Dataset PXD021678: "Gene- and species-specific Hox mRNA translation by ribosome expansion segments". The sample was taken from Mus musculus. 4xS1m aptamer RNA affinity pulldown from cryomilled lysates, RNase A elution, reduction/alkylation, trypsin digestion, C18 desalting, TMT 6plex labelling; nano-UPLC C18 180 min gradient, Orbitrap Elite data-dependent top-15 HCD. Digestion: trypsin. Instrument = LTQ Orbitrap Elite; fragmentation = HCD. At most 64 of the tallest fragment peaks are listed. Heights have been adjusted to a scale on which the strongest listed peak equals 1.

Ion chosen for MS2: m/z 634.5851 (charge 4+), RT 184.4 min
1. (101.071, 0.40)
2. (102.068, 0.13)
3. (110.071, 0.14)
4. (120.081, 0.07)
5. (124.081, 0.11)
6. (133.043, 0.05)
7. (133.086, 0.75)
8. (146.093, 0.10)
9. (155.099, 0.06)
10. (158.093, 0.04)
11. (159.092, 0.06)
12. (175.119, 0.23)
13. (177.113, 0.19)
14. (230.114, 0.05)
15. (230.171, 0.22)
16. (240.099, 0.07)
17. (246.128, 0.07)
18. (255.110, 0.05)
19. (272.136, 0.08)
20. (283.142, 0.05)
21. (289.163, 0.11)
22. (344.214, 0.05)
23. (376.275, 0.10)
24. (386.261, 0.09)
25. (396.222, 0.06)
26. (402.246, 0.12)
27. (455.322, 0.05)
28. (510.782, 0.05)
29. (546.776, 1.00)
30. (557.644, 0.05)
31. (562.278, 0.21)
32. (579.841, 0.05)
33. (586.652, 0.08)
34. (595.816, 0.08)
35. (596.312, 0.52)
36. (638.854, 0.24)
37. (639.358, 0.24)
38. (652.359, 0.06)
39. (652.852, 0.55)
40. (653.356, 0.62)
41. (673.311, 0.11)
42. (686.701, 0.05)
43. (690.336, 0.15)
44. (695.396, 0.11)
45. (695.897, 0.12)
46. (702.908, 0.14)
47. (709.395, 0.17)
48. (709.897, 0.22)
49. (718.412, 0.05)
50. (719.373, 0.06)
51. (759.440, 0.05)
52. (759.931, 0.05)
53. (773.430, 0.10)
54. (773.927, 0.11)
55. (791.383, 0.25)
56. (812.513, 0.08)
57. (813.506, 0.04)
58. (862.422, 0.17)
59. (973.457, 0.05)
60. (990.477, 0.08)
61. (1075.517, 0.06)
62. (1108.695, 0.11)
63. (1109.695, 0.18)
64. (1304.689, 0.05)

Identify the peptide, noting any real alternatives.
{"[+229.1629]-NYAGRWDVLIQQATQC[+57.0215]LNR": "99%"}

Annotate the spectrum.
b7 2+ at 546.78 | b9 2+ iso1 at 653.36 | b9 2+ at 652.85 | b8 2+ at 596.31 | immonium Q at 101.07 | y6 at 791.38 | y1 at 175.12 | b10 2+ iso1 at 709.90 | cleaved tag at 230.17 | y4 at 562.28 | b10 2+ at 709.40 | y7 at 862.42 | y5 at 690.34 | y3 at 402.25 | y2 at 289.16 | b11 2+ iso1 at 773.93 | y5-NH3 at 673.31 | b11 2+ at 773.43 | y2-NH3 at 272.14 | y8 at 990.48 | immonium W at 159.09 | b7-NH3 at 1075.52 | b5 2+ at 396.22 | b1 at 344.21 | immonium C(cam) at 133.04 | TQ internal at 230.11 | y8-NH3 at 973.46 | b9 at 1304.69 | y1-NH3 at 158.09

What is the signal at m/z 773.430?
m/z 773.430 is b11 2+: the first 11 residues (NYAGRWDVLIQ), charge 2+.